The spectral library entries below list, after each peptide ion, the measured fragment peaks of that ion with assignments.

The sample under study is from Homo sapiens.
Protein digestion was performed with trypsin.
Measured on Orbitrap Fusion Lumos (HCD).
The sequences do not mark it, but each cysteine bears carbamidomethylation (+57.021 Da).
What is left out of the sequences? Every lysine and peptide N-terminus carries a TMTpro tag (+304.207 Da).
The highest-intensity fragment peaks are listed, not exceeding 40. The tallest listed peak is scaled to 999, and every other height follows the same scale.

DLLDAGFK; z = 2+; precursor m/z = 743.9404
'175.12': 61
'178.40': 999
'178.41': 895
'230.17': 317
'232.18': 63
'233.18': 98
'305.21': 184 (whole tag)
'323.23': 78
'388.29': 80
'420.24': 583 (b1)
'451.32': 420 (y1)
'505.33': 75 (a2)
'533.33': 348 (b2)
'598.39': 197 (y2)
'618.42': 60 (a3)
'646.41': 260 (b3)
'655.41': 390 (y3)
'726.45': 673 (y4)
'734.94': 122 (parent-18(2+))
'761.44': 741 (b4)
'832.48': 271 (b5)
'841.48': 340 (y5)
'889.50': 241 (b6)
'954.56': 166 (y6)
'1008.57': 116 (a7)
'1036.57': 225 (b7)
'1054.58': 65
'1067.64': 243 (y7)
'1069.55': 61
'1182.67': 142
'1257.71': 166
'1308.71': 76
'1312.73': 91
'1314.74': 102
'1324.74': 128
'1325.73': 485
'1326.74': 893
'1329.75': 482
'1330.75': 611
'1331.76': 862
Est. probability: 99%